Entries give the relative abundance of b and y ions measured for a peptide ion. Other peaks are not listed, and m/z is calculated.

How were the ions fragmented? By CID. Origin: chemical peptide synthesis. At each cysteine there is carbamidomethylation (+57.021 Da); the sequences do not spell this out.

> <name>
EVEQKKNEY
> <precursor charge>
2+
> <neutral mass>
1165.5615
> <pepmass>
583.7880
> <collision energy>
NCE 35
m/z (Th)|I(rel)|Annotation
182.081|33|y1
229.118|6|b2
311.124|14|y2
341.182|6|y5^2
358.161|19|b3
405.211|17|y6^2
428.730|6|b7^2
469.733|64|y7^2
486.219|11|b4
493.251|89|b8^2
519.267|11|y8^2
553.262|19|y4
681.357|6|y5
742.409|3|b6
809.415|50|y6
856.452|42|b7
985.495|100|b8
1037.526|6|y8
END

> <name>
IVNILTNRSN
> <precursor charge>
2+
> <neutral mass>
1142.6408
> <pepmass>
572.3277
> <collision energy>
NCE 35
m/z (Th)|I(rel)|Annotation
213.160|12|b2
220.093|8|y2
327.203|34|b3
376.194|7|y3
440.287|44|b4
462.785|5|b8^2
466.251|14|y8^2
490.237|34|y4
506.301|11|b9^2
515.786|4|y9^2
553.371|40|b5
591.284|89|y5
654.419|11|b6
704.369|100|y6
768.461|2|b7
817.453|16|y7
924.562|17|b8
931.496|41|y8
1011.595|11|b9
1030.564|1|y9
END

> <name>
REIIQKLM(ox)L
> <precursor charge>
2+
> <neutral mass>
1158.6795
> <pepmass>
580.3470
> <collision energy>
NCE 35
m/z (Th)|I(rel)|Annotation
260.662|21|y4^2
279.137|43|y2
286.151|6|b2
392.221|21|y3
399.235|17|b3
441.282|62|b7^2
502.296|8|y8^2
512.319|53|b4
514.800|42|b8^2
520.316|25|y4
640.378|81|b5
648.375|11|y5
761.459|6|y6
768.473|100|b6
874.543|2|y7
881.557|87|b7
1003.586|6|y8
END

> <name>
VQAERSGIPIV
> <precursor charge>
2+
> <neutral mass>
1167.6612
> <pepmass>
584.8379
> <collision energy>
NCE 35
m/z (Th)|I(rel)|Annotation
228.134|3|b2
328.223|46|y3
469.756|16|b9^2
526.298|31|b10^2
535.304|1|y10^2
728.369|1|b7
841.453|100|b8
870.504|2|y8
938.505|3|b9
941.541|10|y9
END

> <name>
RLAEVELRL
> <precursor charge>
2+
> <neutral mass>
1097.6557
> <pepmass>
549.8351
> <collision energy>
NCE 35
m/z (Th)|I(rel)|Annotation
270.192|5|b2
288.203|23|y2
341.230|2|b3
401.287|100|y3
470.272|27|b4
484.288|58|b8^2
530.330|1|y4
569.341|7|b5
629.398|16|y5
698.383|99|b6
758.441|2|y6
811.467|10|b7
829.478|8|y7
942.562|8|y8
967.568|1|b8
END

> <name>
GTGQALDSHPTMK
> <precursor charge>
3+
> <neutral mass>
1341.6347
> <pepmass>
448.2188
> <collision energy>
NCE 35
m/z (Th)|I(rel)|Annotation
159.076|9|b2
344.156|3|b4
350.676|26|y6^2
408.189|10|y7^2
415.194|3|b5
434.201|3|b9^2
464.731|19|y8^2
476.254|3|y4
500.250|31|y9^2
564.279|10|y10^2
592.790|100|y11^2
643.305|3|b7
END

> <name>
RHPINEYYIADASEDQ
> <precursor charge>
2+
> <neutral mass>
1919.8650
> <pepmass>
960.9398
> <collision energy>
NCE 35
m/z (Th)|I(rel)|Annotation
294.167|4|b2
391.146|3|y3
478.178|8|y4
504.304|7|b4
537.262|5|b8^2
549.215|9|y5
593.804|4|b9^2
618.347|5|b5
629.322|4|b10^2
664.242|7|y6
686.836|20|b11^2
722.354|17|b12^2
735.279|21|y7
747.390|12|b6
830.392|29|b14^2
848.363|15|y8
882.889|1|y15^2
887.905|100|b15^2
910.453|25|b7
1011.427|10|y9
1073.516|31|b8
1174.490|5|y10
1186.600|56|b9
1257.637|34|b10
1303.532|1|y11
1372.664|32|b11
1417.575|4|y12
1443.702|20|b12
1530.734|6|b13
1627.712|9|y14
1659.776|3|b14
1774.803|2|b15
END

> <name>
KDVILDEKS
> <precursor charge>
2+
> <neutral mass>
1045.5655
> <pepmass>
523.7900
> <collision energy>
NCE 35
m/z (Th)|I(rel)|Annotation
234.145|5|y2
244.129|10|b2
342.700|3|b6^2
343.198|8|b3
363.187|44|y3
407.221|1|b7^2
456.282|24|b4
459.743|38|y8^2
471.269|15|b8^2
478.214|15|y4
569.366|22|b5
591.298|20|y5
684.393|100|b6
704.383|15|y6
803.451|16|y7
813.435|37|b7
918.478|38|y8
941.530|7|b8
END

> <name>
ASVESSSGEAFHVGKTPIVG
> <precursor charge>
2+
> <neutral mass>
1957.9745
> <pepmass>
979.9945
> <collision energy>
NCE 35
m/z (Th)|I(rel)|Annotation
385.245|15|y4
387.187|1|b4
486.292|6|y5
561.251|2|b6
595.260|1|b12^2
614.387|4|y6
648.284|3|b7
671.409|19|y7
699.872|6|y14^2
705.305|2|b8
737.352|2|b15^2
770.477|13|y8
786.904|10|y16^2
787.876|13|b16^2
834.348|5|b9
836.402|7|b17^2
851.426|6|y17^2
892.944|70|b18^2
900.960|4|y18^2
905.385|12|b10
907.536|17|y9
942.479|100|b19^2
944.476|7|y19^2
1052.453|5|b11
1054.604|7|y10
1125.641|8|y11
1189.512|18|b12
1254.684|4|y12
1288.580|40|b13
1311.706|10|y13
1345.602|8|b14
1398.738|9|y14
1473.697|17|b15
1485.770|5|y15
1572.802|3|y16
1574.745|12|b16
END

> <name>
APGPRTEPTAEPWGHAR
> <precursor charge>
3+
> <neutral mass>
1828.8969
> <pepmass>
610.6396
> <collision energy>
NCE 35
m/z (Th)|I(rel)|Annotation
226.119|4|b3
240.140|1|b5^2
246.156|2|y2
313.662|2|y5^2
323.171|1|b4
355.185|4|b7^2
362.188|76|y6^2
383.215|5|y3
403.711|4|b8^2
426.709|4|y7^2
440.236|33|y4
454.235|19|b9^2
462.228|7|y8^2
479.272|5|b5
489.754|20|b10^2
512.752|4|y9^2
554.275|79|b11^2
561.278|20|y10^2
580.320|15|b6
602.801|25|b12^2
625.799|6|y11^2
626.316|22|y5
676.323|5|y12^2
695.841|11|b13^2
709.363|17|b7
723.369|100|y6
724.352|49|b14^2
754.374|2|y13^2
792.881|9|b15^2
802.900|21|y14^2
806.416|6|b8
828.400|10|b16^2
831.411|12|y15^2
852.411|15|y7
879.937|4|y16^2
907.463|10|b9
923.448|8|y8
978.500|14|b10
1107.543|34|b11
END

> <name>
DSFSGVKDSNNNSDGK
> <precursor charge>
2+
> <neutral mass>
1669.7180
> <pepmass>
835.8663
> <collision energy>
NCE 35
m/z (Th)|I(rel)|Annotation
319.161|6|y3
350.135|2|b3
406.193|9|y4
418.693|2|b8^2
437.167|3|b4
475.694|7|y9^2
494.188|6|b5
520.236|7|y5
539.742|4|y10^2
576.252|4|b11^2
589.276|2|y11^2
593.257|12|b6
617.787|11|y12^2
634.279|10|y6
661.303|30|y13^2
721.352|6|b7
734.837|27|y14^2
748.322|8|y7
778.353|100|y15^2
923.411|5|b9
950.381|66|y9
1037.453|8|b10
1078.476|68|y10
1151.496|6|b11
1177.544|9|y11
1234.566|16|y12
1265.539|8|b12
1321.598|10|y13
1352.571|9|b13
1467.598|45|b14
1468.666|23|y14
1524.620|3|b15
END

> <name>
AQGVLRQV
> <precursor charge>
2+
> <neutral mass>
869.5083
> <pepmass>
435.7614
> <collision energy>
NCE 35
m/z (Th)|I(rel)|Annotation
200.103|36|b2
246.145|3|y2
257.124|8|b3
313.193|1|b6^2
356.193|22|b4
377.222|16|b7^2
400.243|7|y7^2
402.246|17|y3
469.277|5|b5
515.330|52|y4
614.398|8|y5
625.378|7|b6
671.420|100|y6
753.437|3|b7
END

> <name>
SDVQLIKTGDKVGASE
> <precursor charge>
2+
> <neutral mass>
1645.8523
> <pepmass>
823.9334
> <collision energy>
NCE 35
m/z (Th)|I(rel)|Annotation
302.135|6|b3
363.151|3|y4
381.685|2|y8^2
430.193|9|b4
443.256|2|b8^2
462.219|7|y5
471.766|2|b9^2
496.256|2|y10^2
529.280|2|b10^2
543.277|46|b5
552.798|2|y11^2
590.314|27|y6
593.327|3|b11^2
609.340|6|y12^2
642.862|10|b12^2
656.361|31|b6
671.372|7|b13^2
673.370|16|y13^2
705.341|8|y7
706.891|5|b14^2
722.904|100|y14^2
750.407|10|b15^2
762.363|32|y8
780.417|11|y15^2
784.456|9|b7
863.411|56|y9
885.504|21|b8
942.525|4|b9
991.505|89|y10
1057.552|22|b10
1104.589|45|y11
1185.647|10|b11
1217.674|17|y12
1284.716|16|b12
1341.737|1|b13
1412.774|2|b14
END

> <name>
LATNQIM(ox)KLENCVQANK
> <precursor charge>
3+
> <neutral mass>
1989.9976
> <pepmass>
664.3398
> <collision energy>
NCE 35
m/z (Th)|I(rel)|Annotation
261.156|14|y2
286.176|5|b3
332.193|26|y3
360.179|7|y6^2
400.219|5|b4
417.200|14|y7^2
458.750|16|b8^2
460.251|29|y4
481.722|5|y8^2
515.292|16|b9^2
528.278|12|b5
538.264|3|y9^2
559.320|38|y5
579.813|53|b10^2
602.311|14|y10^2
636.834|59|b11^2
641.362|24|b6
675.829|24|y11^2
716.850|40|b12^2
719.350|24|y6
732.371|67|y12^2
766.384|29|b13^2
788.397|19|b7
796.400|28|y13^2
830.413|48|b14^2
833.393|93|y7
853.422|43|y14^2
865.932|45|b15^2
903.945|100|y15^2
916.492|12|b8
922.953|17|b16^2
939.464|24|y16^2
962.436|41|y8
1029.576|9|b9
1075.520|3|y9
1158.619|9|b10
END